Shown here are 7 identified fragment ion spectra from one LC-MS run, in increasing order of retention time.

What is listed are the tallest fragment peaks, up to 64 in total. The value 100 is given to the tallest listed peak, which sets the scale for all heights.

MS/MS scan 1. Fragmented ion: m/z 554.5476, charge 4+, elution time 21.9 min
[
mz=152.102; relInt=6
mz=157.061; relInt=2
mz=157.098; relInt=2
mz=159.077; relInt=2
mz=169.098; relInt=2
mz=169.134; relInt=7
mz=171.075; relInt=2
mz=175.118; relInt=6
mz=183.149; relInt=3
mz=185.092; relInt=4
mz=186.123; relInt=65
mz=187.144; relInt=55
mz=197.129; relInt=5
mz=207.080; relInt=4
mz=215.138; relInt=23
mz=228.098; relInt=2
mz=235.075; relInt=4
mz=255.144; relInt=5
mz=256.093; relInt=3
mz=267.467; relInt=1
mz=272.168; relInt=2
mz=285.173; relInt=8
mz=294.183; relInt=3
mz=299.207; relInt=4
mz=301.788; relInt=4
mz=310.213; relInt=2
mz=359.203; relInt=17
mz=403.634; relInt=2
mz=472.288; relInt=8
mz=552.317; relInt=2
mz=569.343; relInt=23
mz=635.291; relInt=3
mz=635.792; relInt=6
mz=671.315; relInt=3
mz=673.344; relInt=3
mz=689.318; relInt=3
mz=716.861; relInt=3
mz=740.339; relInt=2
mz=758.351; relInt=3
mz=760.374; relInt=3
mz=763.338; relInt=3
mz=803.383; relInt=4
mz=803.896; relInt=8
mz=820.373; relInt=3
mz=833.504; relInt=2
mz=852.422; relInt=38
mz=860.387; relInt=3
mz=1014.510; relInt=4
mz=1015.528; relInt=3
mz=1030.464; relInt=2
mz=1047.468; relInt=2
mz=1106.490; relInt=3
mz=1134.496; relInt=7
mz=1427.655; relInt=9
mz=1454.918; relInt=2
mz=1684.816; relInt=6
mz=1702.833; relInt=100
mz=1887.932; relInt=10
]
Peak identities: 157.098 int(PS-CO) | 175.118 y1 | 185.092 int(PS) | 186.123 int(GK) | 187.144 a2 | 197.129 b2-H2O | 215.138 b2 | 255.144 y2-NH3 | 272.168 y2 | 285.173 y5^2 | 299.207 int(IGK) | 310.213 b3-H2O | 359.203 y3 | 472.288 y4 | 552.317 y5-NH3 | 569.343 y5 | 803.383 y16^2 | 1014.510 y10 | 1684.816 y17-H2O | 1702.833 y17 | 1887.932 y19
Proposed peptides:
#1 LTIGKPSSSSSRPSSSSPISPR (prob. 90%)
PTMs: none | Intensity explained: 69% | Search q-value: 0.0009 | Protein's organism: Sordaria macrospora

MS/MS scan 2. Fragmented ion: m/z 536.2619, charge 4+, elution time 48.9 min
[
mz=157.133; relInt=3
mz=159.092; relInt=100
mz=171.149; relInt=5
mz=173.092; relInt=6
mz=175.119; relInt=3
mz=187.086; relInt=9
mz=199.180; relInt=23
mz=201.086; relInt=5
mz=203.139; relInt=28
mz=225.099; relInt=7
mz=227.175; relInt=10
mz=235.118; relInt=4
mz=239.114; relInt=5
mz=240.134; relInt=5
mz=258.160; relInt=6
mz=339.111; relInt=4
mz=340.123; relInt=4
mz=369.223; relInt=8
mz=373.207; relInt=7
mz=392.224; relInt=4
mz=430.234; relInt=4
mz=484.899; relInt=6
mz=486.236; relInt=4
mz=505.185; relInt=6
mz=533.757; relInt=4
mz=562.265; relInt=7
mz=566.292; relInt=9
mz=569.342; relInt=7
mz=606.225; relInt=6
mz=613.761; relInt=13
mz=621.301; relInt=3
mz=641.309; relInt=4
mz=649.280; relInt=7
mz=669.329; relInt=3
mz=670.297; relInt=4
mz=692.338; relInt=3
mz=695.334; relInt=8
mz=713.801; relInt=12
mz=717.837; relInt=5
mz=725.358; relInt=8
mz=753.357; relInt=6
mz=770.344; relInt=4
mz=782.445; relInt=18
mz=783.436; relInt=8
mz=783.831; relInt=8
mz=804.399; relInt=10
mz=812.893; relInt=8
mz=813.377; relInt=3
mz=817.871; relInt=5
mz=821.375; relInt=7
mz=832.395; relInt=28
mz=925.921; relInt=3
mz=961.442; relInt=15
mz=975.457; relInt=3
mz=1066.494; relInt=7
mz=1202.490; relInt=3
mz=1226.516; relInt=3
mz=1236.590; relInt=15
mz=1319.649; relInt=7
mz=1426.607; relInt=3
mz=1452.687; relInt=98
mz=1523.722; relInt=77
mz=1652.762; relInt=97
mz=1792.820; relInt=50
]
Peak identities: 159.092 imm(W) | 173.092 int(TA) | 199.180 a2 | 201.086 int(AE) | 203.139 y2 | 225.099 int(SH) | 227.175 b2 | 235.118 int(HP) | 340.123 int(SHD) | 484.899 b13^3 | 533.757 b9^2 | 562.265 b10^2 | 566.292 b5 | 621.301 int(PHGLTD) | 669.329 b12^2 | 695.334 b6 | 717.837 b13-H2O^2 | 753.357 b14-H2O^2 | 804.399 a7 | 817.871 b15-H2O^2 | 832.395 b7 | 961.442 b17-H2O^2 | 1066.494 b9 | 1319.649 b12-H2O | 1452.687 b13 | 1523.722 b14 | 1652.762 b15
Proposed peptides:
#1 LISHDEHPHGLTDAEWTAL (prob. 99%)
PTMs: none | Intensity explained: 68% | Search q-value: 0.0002 | Protein's organism: Sordaria macrospora

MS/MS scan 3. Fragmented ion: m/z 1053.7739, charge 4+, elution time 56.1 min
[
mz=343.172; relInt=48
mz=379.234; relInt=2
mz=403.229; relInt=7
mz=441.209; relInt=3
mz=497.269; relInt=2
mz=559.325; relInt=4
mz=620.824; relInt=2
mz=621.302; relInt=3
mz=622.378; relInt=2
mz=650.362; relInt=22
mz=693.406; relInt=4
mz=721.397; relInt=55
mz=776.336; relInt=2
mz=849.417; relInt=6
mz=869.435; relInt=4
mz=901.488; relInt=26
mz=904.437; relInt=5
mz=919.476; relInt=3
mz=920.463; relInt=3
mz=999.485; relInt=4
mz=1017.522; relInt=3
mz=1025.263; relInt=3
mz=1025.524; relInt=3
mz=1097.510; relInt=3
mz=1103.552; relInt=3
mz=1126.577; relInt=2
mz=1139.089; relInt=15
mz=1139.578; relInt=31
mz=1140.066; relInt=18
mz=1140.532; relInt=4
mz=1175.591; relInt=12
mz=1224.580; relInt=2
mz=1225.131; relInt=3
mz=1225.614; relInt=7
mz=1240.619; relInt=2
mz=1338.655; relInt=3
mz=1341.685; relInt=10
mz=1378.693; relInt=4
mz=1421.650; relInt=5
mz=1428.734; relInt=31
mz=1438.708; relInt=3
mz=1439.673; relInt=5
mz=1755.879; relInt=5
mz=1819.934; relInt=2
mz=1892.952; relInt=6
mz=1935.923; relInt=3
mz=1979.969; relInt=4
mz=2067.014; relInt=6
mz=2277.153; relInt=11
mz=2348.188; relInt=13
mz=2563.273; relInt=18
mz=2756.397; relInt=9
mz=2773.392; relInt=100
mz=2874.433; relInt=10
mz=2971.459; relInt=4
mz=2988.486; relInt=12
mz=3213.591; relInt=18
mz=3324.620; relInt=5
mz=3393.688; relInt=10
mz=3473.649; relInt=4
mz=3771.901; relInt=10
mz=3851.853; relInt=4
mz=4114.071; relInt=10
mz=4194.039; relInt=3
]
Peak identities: 343.172 b3 | 379.234 int(PPIA) | 403.229 y3 | 441.209 int(PQNT) | 497.269 int(PLNTA) | 620.824 b12-H3PO4^2 | 650.362 b6 | 693.406 a7 | 721.397 b7 | 776.336 y6 | 869.435 y16-H2O^2 | 901.488 b9-H3PO4 | 904.437 y7 | 919.476 b18-H3PO4^2 | 999.485 b9 | 1017.522 y8 | 1103.552 b32^3 | 1139.089 y21^2 | 1175.591 y10 | 1224.580 b11 | 1225.131 y23^2 | 1240.619 b12-H3PO4 | 1341.685 b13-H3PO4 | 1378.693 y26-NH3^2 | 1421.650 b13-H2O | 1428.734 y13 | 1439.673 b13 | 1755.879 y16 | 1892.952 y17 | 1935.923 b18 | 1979.969 y18 | 2067.014 y19 | 2277.153 y21 | 2348.188 y22 | 2563.273 y24 | 2756.397 y26-NH3 | 2773.392 y26 | 2874.433 y27 | 2971.459 y28-NH3 | 2988.486 y28 | 3213.591 y30 | 3393.688 y32-H3PO4 | 3473.649 y32-H2O | 3771.901 y36-H3PO4 | 3851.853 y36-H2O
Proposed peptides:
#1 RADPPIAPT[+79.9663]PQNTPLNTAPISSHAQQPGVASIKEEDLDR (prob. 98%)
PTMs: phosphorylation on T9 | Intensity explained: 82% | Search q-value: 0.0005 | Protein's organism: Sordaria macrospora

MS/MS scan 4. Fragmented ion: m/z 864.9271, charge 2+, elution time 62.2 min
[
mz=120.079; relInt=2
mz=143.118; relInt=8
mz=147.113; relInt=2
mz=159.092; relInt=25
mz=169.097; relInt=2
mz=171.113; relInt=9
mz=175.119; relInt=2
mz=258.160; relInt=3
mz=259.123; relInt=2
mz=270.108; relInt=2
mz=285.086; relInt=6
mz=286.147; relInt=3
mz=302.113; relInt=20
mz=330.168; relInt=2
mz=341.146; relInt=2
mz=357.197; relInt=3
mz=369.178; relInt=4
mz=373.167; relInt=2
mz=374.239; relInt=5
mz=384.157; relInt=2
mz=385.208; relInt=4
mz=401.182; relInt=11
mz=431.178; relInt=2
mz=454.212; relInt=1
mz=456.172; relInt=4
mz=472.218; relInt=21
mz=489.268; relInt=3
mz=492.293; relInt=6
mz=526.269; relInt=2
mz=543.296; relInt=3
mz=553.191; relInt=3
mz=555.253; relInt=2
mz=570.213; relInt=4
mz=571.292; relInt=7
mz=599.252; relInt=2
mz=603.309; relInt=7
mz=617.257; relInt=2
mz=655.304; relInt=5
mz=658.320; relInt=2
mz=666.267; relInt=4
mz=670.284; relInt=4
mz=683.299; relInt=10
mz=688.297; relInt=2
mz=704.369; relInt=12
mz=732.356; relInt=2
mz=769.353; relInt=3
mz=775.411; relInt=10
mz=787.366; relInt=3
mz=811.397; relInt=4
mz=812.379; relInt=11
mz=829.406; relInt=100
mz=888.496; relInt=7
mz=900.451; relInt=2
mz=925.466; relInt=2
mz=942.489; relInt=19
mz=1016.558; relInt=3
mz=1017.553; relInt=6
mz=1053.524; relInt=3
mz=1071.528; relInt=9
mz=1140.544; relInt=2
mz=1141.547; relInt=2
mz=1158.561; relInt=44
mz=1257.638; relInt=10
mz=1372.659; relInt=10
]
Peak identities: 143.118 a2 | 147.113 y1 | 159.092 imm(W) | 171.113 b2 | 302.113 int(WD) | 330.168 int(SEI) | 341.146 int(PEN) | 357.197 b3 | 374.239 y3 | 401.182 int(VWD) | 431.178 int(DVSE) | 454.212 b4-H2O | 456.172 int(PEND) | 472.218 b4 | 489.268 y4 | 543.296 a5 | 570.213 int(PENDN) | 571.292 b5 | 603.309 y5 | 658.320 b6 | 683.299 int(PENDNL) | 732.356 y6 | 769.353 b7-H2O | 787.366 b7 | 811.397 y7-H2O | 812.379 y7-NH3 | 829.406 y7 | 900.451 b8 | 925.466 y8-NH3 | 942.489 y8 | 1053.524 y9-H2O | 1071.528 y9 | 1140.544 y10-H2O | 1141.547 y10-NH3 | 1158.561 y10 | 1257.638 y11 | 1372.659 y12
Proposed peptides:
#1 AVWDVSEIPENDNLK (prob. 99%)
PTMs: none | Intensity explained: 79% | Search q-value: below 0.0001 | Protein's organism: Sordaria macrospora

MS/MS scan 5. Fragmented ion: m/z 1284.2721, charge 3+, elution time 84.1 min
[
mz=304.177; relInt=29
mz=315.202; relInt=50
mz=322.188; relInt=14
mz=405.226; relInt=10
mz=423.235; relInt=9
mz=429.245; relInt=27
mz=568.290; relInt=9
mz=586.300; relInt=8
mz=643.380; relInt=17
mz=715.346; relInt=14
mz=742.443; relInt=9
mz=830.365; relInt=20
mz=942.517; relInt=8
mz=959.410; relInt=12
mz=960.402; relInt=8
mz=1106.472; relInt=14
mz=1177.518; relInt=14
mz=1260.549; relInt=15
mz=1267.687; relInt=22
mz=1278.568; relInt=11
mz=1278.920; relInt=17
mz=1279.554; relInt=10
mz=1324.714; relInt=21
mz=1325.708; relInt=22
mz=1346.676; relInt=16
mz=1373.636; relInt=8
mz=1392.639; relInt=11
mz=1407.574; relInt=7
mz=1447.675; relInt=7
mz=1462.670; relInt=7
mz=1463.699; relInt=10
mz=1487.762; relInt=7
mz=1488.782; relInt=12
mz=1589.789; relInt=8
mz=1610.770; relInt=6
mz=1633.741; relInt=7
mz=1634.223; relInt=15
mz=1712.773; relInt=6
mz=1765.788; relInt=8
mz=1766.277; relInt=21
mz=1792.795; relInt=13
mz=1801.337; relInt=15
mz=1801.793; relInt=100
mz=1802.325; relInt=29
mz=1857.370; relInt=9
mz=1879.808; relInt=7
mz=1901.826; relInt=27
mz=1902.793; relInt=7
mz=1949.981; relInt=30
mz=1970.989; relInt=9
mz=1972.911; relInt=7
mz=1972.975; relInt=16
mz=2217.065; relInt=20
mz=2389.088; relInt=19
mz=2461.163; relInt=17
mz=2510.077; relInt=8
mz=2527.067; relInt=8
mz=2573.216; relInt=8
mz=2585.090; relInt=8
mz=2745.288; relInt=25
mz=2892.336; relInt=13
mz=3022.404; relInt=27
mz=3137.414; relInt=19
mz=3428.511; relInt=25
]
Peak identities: 304.177 b3-H2O | 315.202 y3 | 322.188 b3 | 405.226 b4-H2O | 423.235 b4 | 429.245 y4 | 568.290 b5-H2O | 586.300 b5 | 643.380 y6 | 715.346 b6 | 742.443 y7 | 830.365 b7 | 942.517 y9 | 959.410 b8 | 1106.472 b9 | 1177.518 b10 | 1260.549 b11-H2O | 1267.687 y12 | 1278.568 b11 | 1324.714 y13 | 1325.708 y13 13C | 1373.636 b12-H2O | 1462.670 b13 | 1487.762 y14 | 1857.370 y35^2 | 1901.826 b18 | 1949.981 y18 | 2389.088 y23 | 2527.067 b23 | 2573.216 y25 | 2745.288 y27 | 2892.336 y28 | 3428.511 y32
Proposed peptides:
#1 HIATYEDEFATLAGDSSAPYTTYGPEVAEVTINPAK and a sodium ion in place of a proton (+21.982 Da), position not fixed by the fragments (prob. 90%)
Protein's organism: Sordaria macrospora

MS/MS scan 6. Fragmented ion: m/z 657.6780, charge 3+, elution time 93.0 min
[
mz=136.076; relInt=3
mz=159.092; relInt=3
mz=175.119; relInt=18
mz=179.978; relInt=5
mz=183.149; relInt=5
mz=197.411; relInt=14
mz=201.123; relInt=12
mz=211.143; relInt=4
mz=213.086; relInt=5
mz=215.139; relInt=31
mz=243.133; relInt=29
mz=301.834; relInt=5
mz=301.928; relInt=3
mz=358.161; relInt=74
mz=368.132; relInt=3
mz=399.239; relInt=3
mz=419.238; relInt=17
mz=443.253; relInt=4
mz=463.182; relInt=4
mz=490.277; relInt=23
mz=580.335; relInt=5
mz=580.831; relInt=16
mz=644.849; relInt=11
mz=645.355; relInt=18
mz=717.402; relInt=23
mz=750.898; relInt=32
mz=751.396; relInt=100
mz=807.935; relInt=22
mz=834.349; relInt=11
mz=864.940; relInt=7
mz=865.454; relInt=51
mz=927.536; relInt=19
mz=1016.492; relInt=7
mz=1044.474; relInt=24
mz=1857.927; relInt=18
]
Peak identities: 175.119 y1 | 183.149 int(IP-CO) | 211.143 int(IP) | 213.086 int(PD) | 215.139 a2 | 243.133 b2 | 358.161 b3 | 419.238 y3 | 490.277 y4 | 644.849 y11^2 | 717.402 y6 | 750.898 y13^2 | 834.349 b7 | 864.940 y15^2 | 927.536 y8 | 1016.492 a9 | 1044.474 b9 | 1857.927 y16
Proposed peptides:
#1 IEDIPDEPIPLNLAPFR and a sodium ion in place of a proton (+21.982 Da), position not fixed by the fragments (prob. 90%)
Protein's organism: Sordaria macrospora

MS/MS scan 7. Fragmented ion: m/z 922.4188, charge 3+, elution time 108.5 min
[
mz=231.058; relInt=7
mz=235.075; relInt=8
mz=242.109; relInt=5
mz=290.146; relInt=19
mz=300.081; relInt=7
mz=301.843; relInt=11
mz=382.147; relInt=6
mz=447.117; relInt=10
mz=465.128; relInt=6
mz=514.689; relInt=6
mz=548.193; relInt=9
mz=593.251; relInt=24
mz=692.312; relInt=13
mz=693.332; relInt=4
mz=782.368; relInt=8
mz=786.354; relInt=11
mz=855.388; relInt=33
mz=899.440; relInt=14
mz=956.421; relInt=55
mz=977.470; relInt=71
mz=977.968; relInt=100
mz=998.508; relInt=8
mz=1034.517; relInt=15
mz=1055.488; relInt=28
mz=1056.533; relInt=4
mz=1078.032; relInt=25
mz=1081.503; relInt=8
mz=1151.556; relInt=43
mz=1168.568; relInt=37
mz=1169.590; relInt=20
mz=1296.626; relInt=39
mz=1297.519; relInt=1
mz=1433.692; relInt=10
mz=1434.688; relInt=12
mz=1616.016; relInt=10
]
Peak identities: 235.075 int(SM[+15.9949]) | 290.146 y2 | 300.081 b3-NH3 | 447.117 b4-NH3 | 593.251 y5 | 692.312 y6 | 782.368 y13^2 | 855.388 y7 | 956.421 y8 | 977.968 y16^2 | 1034.517 y17^2 | 1055.488 y9 | 1078.032 y18^2 | 1151.556 y19^2 | 1168.568 y10 | 1434.688 y12
Proposed peptides:
#1 NDSM[+15.9949]FSLPFFEHQ[+0.9840]LVTYVTSDDR (prob. 90%)
PTMs: oxidation on M4 and deamidation on Q13 | Intensity explained: 63% | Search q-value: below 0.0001 | Protein's organism: Sordaria macrospora

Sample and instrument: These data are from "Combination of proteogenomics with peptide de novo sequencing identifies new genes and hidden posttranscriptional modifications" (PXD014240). Sample source (organism): Sordaria macrospora. Experimental condition: strain: R19027 (wild type); genotype: wild type; genome: PRJNA391581; material: mycelium; time: 7 days; medium: BMM liquid medium; method: trypsin digestion, pH 8. Protease for the digest: trypsin.